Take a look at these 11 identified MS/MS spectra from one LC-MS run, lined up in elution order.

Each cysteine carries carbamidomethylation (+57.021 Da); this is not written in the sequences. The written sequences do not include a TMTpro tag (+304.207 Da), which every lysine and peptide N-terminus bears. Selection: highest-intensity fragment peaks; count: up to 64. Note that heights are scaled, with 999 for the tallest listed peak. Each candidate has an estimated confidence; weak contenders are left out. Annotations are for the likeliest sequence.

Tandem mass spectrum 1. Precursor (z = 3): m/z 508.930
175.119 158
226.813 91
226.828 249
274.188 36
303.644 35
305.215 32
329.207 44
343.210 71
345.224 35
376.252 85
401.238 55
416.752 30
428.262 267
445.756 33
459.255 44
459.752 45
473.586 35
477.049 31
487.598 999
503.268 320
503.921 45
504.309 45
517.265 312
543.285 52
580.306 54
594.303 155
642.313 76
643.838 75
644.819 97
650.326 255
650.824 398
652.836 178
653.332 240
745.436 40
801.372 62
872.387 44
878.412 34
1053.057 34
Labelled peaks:
* 175.12 = y(1)+ +R
* 274.19 = y(2)+ +V
* 345.22 = y(3)+ +A
* 376.25 = b(1)+ +A
* 504.31 = b(2)+ +Q
* 459.75 = b(5)++ +REE
* 517.27 = b(6)++ +D
* 428.26 = y(4)-CH4SO+
* 543.29 = y(5)-CH4SO+
* 801.37 = y(7)-CH4SO+
* 487.60 = precursor-CH4SO+++
* 305.22 = whole tag
Best hit: AQREEDM(+15.99)AVR
Match probability: 0.90
Modifications: oxidation on M7
Molecular formula: C55[13C]7H106N18[15N]2O22S
Monoisotopic mass: 1523.7687 Da
Bond coverage: 7 of 9
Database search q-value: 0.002
Neutral mass: 1523.768 Da

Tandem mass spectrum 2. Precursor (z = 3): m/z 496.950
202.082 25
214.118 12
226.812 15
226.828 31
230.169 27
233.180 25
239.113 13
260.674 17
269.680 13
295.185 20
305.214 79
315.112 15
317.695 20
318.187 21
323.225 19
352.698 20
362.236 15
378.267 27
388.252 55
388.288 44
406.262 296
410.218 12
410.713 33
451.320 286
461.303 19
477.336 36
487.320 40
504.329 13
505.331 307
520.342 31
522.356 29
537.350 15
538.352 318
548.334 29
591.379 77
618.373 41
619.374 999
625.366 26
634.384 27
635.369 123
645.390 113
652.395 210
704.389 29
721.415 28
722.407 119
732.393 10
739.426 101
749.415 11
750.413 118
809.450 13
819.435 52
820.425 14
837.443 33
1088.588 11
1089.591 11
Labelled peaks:
* 451.32 = y(1)+ +K
* 538.35 = y(2)+ +S
* 269.68 = y(2)++
* 652.40 = y(3)+ +N
* 739.43 = y(4)+ +S
* 406.26 = b(1)+ +T
* 505.33 = b(2)+ +V
* 619.37 = b(3)+ +N
* 750.41 = b(4)+ +M
* 837.44 = b(5)+ +S
* 520.34 = y(2)-H2O+
* 260.67 = y(2)-H2O++
* 634.38 = y(3)-H2O+
* 635.37 = y(3)-NH3+
* 317.70 = y(3)-H2O++
* 318.19 = y(3)-NH3++
* 721.42 = y(4)-H2O+
* 722.41 = y(4)-NH3+
* 487.32 = b(2)-H2O+
* 819.44 = b(5)-H2O+
* 820.43 = b(5)-NH3+
* 378.27 = a(1)+
* 477.34 = a(2)+
* 591.38 = a(3)+
* 809.45 = a(5)+
* 202.08 = int. SN
* 214.12 = int. VN
* 305.21 = whole tag
Best hit: TVNMSNSK
Match probability: 0.99
Modifications: only the fixed ones
Molecular formula: C50[13C]14H111N13[15N]4O20S
Monoisotopic mass: 1487.8263 Da
Bond coverage: 7 of 7
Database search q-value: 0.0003
Neutral mass: 1487.828 Da

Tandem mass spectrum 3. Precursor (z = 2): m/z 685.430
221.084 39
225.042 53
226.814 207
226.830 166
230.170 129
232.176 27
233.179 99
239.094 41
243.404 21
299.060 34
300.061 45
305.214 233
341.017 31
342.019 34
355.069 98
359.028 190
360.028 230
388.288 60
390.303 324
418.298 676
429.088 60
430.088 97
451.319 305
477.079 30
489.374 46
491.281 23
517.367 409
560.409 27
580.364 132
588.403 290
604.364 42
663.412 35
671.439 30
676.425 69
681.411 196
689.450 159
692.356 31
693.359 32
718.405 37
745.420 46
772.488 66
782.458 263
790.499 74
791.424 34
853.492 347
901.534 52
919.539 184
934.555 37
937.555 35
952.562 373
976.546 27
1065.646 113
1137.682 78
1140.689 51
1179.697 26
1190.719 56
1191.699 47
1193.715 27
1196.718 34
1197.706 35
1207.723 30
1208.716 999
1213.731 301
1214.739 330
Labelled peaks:
* 451.32 = y(1)+ +K
* 580.36 = y(2)+ +E
* 681.41 = y(3)+ +T
* 782.46 = y(4)+ +T
* 853.49 = y(5)+ +A
* 952.56 = y(6)+ +V
* 418.30 = b(1)+ +I
* 517.37 = b(2)+ +V
* 588.40 = b(3)+ +A
* 689.45 = b(4)+ +T
* 790.50 = b(5)+ +T
* 919.54 = b(6)+ +E
* 934.56 = y(6)-H2O+
* 671.44 = b(4)-H2O+
* 772.49 = b(5)-H2O+
* 901.53 = b(6)-H2O+
* 390.30 = a(1)+
* 489.37 = a(2)+
* 560.41 = a(3)+
* 676.43 = precursor-H2O++
* 305.21 = whole tag
Best hit: IVATTEK
Match probability: 0.99
Modifications: only the fixed ones
Molecular formula: C49[13C]14H110N10[15N]4O18
Monoisotopic mass: 1368.8474 Da
Bond coverage: 6 of 6
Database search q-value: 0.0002
Neutral mass: 1368.845 Da

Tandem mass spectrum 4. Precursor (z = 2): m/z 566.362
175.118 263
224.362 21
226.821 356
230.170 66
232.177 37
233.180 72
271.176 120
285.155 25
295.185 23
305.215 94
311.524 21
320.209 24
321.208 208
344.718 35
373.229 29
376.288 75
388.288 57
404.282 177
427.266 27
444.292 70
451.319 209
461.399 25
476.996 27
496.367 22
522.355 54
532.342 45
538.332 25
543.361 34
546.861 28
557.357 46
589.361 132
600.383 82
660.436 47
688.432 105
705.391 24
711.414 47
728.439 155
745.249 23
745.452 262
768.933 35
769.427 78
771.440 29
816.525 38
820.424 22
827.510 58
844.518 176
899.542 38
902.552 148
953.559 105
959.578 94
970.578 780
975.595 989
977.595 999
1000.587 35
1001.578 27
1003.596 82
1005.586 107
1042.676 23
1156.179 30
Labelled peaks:
* 175.12 = y(1)+ +R
* 444.29 = y(4)+ +GVL
* 543.36 = y(5)+ +V
* 600.38 = y(6)+ +G
* 728.44 = y(7)+ +Q
* 404.28 = b(1)+ +V
* 532.34 = b(2)+ +Q
* 589.36 = b(3)+ +G
* 688.43 = b(4)+ +V
* 745.45 = b(5)+ +G
* 844.52 = b(6)+ +V
* 271.18 = y(2)-NH3+
* 427.27 = y(4)-NH3+
* 711.41 = y(7)-NH3+
* 376.29 = a(1)+
* 660.44 = a(4)+
* 816.53 = a(6)+
* 557.36 = precursor-H2O++
* 285.16 = int. QGV
* 305.22 = whole tag
Best hit: VQGVGVLR
Match probability: 0.99
Modifications: only the fixed ones
Molecular formula: C44[13C]7H91N13[15N]2O13
Monoisotopic mass: 1130.7096 Da
Bond coverage: 7 of 7
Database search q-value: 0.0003
Neutral mass: 1130.709 Da

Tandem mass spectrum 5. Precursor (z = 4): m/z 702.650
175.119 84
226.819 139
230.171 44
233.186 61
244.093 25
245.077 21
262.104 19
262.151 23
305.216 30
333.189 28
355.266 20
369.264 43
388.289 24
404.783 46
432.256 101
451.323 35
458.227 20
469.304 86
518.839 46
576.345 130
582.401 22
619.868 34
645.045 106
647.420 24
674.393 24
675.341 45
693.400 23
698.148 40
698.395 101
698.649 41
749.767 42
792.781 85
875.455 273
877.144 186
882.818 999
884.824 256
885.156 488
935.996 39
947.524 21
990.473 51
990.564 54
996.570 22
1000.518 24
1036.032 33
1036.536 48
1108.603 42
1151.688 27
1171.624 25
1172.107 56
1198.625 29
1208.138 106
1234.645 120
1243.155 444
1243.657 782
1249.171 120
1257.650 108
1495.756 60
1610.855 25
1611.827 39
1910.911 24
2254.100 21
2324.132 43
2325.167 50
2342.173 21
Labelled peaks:
* 175.12 = y(1)+ +R
* 262.15 = y(2)+ +S
* 333.19 = y(3)+ +A
* 432.26 = y(4)+ +V
* 675.34 = y(6)+ +NE
* 875.46 = y(8)+ +SL
* 990.47 = y(9)+ +D
* 936.00 = y(14)++
* 1000.52 = y(15)++ +E
* 1036.03 = y(16)++ +A
* 369.26 = b(1)++ +K
* 404.78 = b(2)++ +A
* 469.30 = b(3)++ +E
* 518.84 = b(4)++ +V
* 1151.69 = b(5)+ +D
* 576.35 = b(5)++
* 619.87 = b(6)++ +S
* 693.40 = b(7)++ +F
* 645.05 = b(9)+++ +KD
* 749.77 = b(12)+++ +SLN
* 792.78 = b(13)+++ +E
* 698.15 = precursor-H2O++++
* 698.40 = precursor-NH3++++
* 305.22 = whole tag
* 698.65 = precursor-NH3++++ M+1
* 1036.54 = y(16)++ M+1
Best hit: KAEVDSFKDSLNEVASR
Match probability: 0.99
Modifications: only the fixed ones
Molecular formula: C104[13C]21H206N26[15N]6O39
Monoisotopic mass: 2806.5647 Da
Bond coverage: 15 of 16
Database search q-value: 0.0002
Neutral mass: 2806.571 Da

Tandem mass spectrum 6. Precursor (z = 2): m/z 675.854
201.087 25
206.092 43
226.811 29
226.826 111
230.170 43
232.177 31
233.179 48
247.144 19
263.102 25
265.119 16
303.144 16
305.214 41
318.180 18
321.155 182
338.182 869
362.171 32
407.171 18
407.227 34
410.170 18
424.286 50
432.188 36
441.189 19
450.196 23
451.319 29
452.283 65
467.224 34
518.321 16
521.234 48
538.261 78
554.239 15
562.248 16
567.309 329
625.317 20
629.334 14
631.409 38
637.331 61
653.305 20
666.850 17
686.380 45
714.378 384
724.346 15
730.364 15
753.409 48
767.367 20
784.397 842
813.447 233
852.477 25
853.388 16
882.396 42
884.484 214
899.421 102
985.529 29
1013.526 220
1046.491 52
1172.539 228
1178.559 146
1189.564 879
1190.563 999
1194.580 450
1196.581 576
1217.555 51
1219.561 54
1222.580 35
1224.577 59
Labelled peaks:
* 338.18 = y(2)+ +YR
* 467.22 = y(3)+ +E
* 538.26 = y(4)+ +A
* 637.33 = y(5)+ +V
* 784.40 = y(6)+ +F
* 899.42 = y(7)+ +D
* 452.28 = b(1)+ +F
* 567.31 = b(2)+ +D
* 714.38 = b(3)+ +F
* 813.45 = b(4)+ +V
* 884.48 = b(5)+ +A
* 1013.53 = b(6)+ +E
* 321.16 = y(2)-NH3+
* 450.20 = y(3)-NH3+
* 521.23 = y(4)-NH3+
* 767.37 = y(6)-NH3+
* 882.40 = y(7)-NH3+
* 424.29 = a(1)+
* 686.38 = a(3)+
* 985.53 = a(6)+
* 666.85 = precursor-H2O++
* 201.09 = int. AE
* 247.14 = int. FV
* 263.10 = int. DF
* 318.18 = int. FVA
* 362.17 = int. DFV
* 305.21 = whole tag
Best hit: FDFVAEYR
Match probability: 0.99
Modifications: only the fixed ones
Molecular formula: C58[13C]7H92N12[15N]2O17
Monoisotopic mass: 1349.6940 Da
Bond coverage: 6 of 7
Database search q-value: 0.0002
Neutral mass: 1349.693 Da

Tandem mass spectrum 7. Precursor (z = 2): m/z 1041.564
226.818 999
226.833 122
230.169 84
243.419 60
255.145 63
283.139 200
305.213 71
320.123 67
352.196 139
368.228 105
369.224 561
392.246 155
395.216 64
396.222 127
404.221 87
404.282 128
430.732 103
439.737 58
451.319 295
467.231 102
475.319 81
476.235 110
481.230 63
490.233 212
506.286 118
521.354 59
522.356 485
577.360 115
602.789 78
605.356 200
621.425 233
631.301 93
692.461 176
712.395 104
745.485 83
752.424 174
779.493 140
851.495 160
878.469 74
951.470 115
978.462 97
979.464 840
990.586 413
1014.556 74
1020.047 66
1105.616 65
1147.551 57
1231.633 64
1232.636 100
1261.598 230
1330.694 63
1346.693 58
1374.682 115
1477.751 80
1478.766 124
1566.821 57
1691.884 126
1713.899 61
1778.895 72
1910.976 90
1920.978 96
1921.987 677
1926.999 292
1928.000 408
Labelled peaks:
* 369.22 = y(3)+ +PPR
* 712.40 = y(6)+ +ITE
* 1231.63 = y(10)+
* 1330.69 = y(11)+ +V
* 1477.75 = y(12)+ +F
* 392.25 = b(1)+ +S
* 506.29 = b(3)+ +GG
* 605.36 = b(4)+ +V
* 752.42 = b(5)+ +F
* 851.50 = b(6)+ +V
* 1014.56 = b(7)+ +Y
* 1713.90 = b(13)+
* 255.15 = y(2)-NH3+
* 352.20 = y(3)-NH3+
* 577.36 = a(4)+
* 305.21 = whole tag
* 1478.77 = y(12)+ M+1
Best hit: SGGVFVYNLEITEPPR
Match probability: 0.99
Modifications: only the fixed ones
Molecular formula: C89[13C]7H149N21[15N]2O28
Monoisotopic mass: 2081.1118 Da
Bond coverage: 8 of 15
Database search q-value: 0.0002
Neutral mass: 2081.113 Da

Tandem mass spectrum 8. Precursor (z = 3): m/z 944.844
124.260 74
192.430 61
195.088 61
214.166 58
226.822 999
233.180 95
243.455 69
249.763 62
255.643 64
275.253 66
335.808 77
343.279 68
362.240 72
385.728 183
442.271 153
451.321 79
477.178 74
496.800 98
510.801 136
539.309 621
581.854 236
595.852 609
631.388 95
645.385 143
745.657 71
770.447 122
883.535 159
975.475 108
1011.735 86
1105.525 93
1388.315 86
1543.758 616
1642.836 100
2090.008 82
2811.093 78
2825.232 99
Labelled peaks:
* 975.48 = y(8)+
* 1543.76 = y(13)+
* 1642.84 = y(14)+ +V
* 770.45 = b(4)+
* 385.73 = b(4)++
* 883.54 = b(5)+ +L
* 442.27 = b(5)++
* 510.80 = b(6)++ +H
* 539.31 = b(7)++ +G
* 595.85 = b(8)++ +L
* 645.39 = b(9)++ +V
* 195.09 = int. HG
Best hit: THLNLHGLVPQTIETIEEQAER
Match probability: 0.90
Modifications: only the fixed ones
Molecular formula: C117[13C]7H203N33[15N]2O40
Monoisotopic mass: 2831.5102 Da
Bond coverage: 7 of 21
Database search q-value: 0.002
Neutral mass: 2831.510 Da

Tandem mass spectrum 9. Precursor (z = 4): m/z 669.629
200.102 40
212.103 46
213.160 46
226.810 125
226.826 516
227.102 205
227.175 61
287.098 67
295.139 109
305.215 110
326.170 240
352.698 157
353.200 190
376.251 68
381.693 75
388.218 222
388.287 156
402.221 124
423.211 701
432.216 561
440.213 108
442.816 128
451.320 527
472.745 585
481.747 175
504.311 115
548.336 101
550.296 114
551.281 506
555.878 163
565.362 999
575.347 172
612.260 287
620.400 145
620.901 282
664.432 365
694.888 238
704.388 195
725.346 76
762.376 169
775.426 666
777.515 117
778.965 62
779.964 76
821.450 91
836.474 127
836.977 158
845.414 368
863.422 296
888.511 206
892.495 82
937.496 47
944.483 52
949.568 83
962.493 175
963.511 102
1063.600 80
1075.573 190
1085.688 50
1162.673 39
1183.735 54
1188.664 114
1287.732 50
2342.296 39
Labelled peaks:
* 451.32 = y(1)+ +K
* 565.36 = y(2)+ +N
* 664.43 = y(3)+ +V
* 777.52 = y(4)+ +L
* 949.57 = y(6)+ +GD
* 1063.60 = y(7)+ +N
* 1162.67 = y(8)+ +V
* 694.89 = y(10)++ +PE
* 551.28 = b(2)+ +MD
* 762.38 = b(4)+ +PN
* 863.42 = b(5)+ +T
* 962.49 = b(6)+ +V
* 1075.57 = b(7)+ +L
* 1188.66 = b(8)+ +I
* 1287.73 = b(9)+ +V
* 548.34 = y(2)-NH3+
* 845.41 = b(5)-H2O+
* 944.48 = b(6)-H2O+
* 287.10 = int. NGD
* 326.17 = int. VPE
* 440.21 = int. PEVN
* 612.26 = int. PEVNGD
* 305.22 = whole tag
Best hit: MDPNTVLIVPEVNGDLVNK
Match probability: 0.99
Modifications: only the fixed ones
Molecular formula: C106[13C]14H201N25[15N]4O36S
Monoisotopic mass: 2674.4861 Da
Bond coverage: 14 of 18
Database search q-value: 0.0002
Neutral mass: 2674.487 Da

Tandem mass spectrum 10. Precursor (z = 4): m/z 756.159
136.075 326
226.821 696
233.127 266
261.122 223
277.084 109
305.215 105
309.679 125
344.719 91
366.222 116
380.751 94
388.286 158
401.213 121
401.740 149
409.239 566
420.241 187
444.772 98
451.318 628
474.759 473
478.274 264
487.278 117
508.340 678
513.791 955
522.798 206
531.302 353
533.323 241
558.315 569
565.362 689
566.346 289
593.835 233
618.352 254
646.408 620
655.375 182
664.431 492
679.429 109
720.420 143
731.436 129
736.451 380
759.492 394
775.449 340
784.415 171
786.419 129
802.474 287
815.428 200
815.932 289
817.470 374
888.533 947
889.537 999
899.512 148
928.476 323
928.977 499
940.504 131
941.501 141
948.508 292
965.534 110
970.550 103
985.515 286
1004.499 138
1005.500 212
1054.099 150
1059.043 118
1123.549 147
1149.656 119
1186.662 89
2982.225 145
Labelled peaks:
* 451.32 = y(1)+ +K
* 565.36 = y(2)+ +N
* 664.43 = y(3)+ +V
* 618.35 = b(3)+ +NQA
* 731.44 = b(4)+ +L
* 802.47 = b(5)+ +A
* 965.53 = b(6)+ +Y
* 1149.66 = b(8)+ +LA
* 815.43 = b(12)++
* 928.48 = b(14)++ +PE
* 380.75 = y(4)-NH3++
* 889.54 = y(5)-NH3+
* 444.77 = y(5)-H2O++
* 948.51 = b(6)-NH3+
* 136.08 = Imm-Y
* 305.22 = whole tag
* 815.93 = b(12)++ M+1
* 928.98 = b(14)++ M+1
Best hit: NQALAYLADLHDPEIM(+15.99)EIVNK
Match probability: 0.99
Modifications: oxidation on M16
Molecular formula: C122[13C]14H219N29[15N]4O41S
Monoisotopic mass: 3020.6138 Da
Bond coverage: 10 of 20
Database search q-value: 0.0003
Neutral mass: 3020.607 Da

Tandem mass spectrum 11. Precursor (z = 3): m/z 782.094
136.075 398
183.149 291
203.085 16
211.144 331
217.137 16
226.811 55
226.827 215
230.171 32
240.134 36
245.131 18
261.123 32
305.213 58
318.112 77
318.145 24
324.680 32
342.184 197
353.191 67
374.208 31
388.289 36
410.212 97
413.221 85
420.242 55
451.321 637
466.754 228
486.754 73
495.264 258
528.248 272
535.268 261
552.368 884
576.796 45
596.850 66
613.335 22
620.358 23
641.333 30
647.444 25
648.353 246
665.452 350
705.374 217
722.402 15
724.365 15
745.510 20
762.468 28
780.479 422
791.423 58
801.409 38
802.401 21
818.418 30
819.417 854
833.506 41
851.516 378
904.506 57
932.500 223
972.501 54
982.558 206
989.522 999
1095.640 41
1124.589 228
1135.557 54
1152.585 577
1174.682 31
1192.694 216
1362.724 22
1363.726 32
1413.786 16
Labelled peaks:
* 451.32 = y(1)+ +K
* 552.37 = y(2)+ +T
* 665.45 = y(3)+ +L
* 780.48 = y(4)+ +D
* 851.52 = y(5)+ +A
* 982.56 = y(6)+ +M
* 1095.64 = y(7)+ +L
* 1192.69 = y(8)+ +P
* 596.85 = y(8)++
* 420.24 = b(1)+ +D
* 535.27 = b(2)+ +D
* 648.35 = b(3)+ +L
* 705.37 = b(4)+ +G
* 819.42 = b(5)+ +N
* 932.50 = b(6)+ +L
* 989.52 = b(7)+ +G
* 1152.59 = b(8)+ +Y
* 1362.72 = b(10)+ +PL
* 647.44 = y(3)-H2O+
* 762.47 = y(4)-H2O+
* 833.51 = y(5)-H2O+
* 1174.68 = y(8)-H2O+
* 801.41 = b(5)-H2O+
* 972.50 = b(7)-NH3+
* 1135.56 = b(8)-NH3+
* 620.36 = a(3)+
* 791.42 = a(5)+
* 904.51 = a(6)+
* 1124.59 = a(8)+
* 183.15 = int. PL-CO
* 203.09 = int. MA
* 211.14 = int. PL
* 217.14 = int. LM-CO
* 245.13 = int. LM
* 261.12 = int. YP
* 318.11 = int. MAD
* 318.15 = int. GYP
* 342.18 = int. PLM
* 374.21 = int. YPL
* 413.22 = int. PLMA
* 528.25 = int. PLMAD
* 641.33 = int. PLMADL
* 136.08 = Imm-Y
* 305.21 = whole tag
* 1363.73 = b(10)+ M+1
Best hit: DDLGNLGYPLMADLTK
Match probability: 0.99
Modifications: only the fixed ones
Molecular formula: C92[13C]14H172N20[15N]4O32S
Monoisotopic mass: 2343.2641 Da
Bond coverage: 15 of 15
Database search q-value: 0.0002
Neutral mass: 2343.260 Da

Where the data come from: This one is from Bdellovibrio bacteriovorus HD100. Digestion of the proteins employed trypsin. The experiment used Orbitrap Fusion Lumos as its mass spectrometer.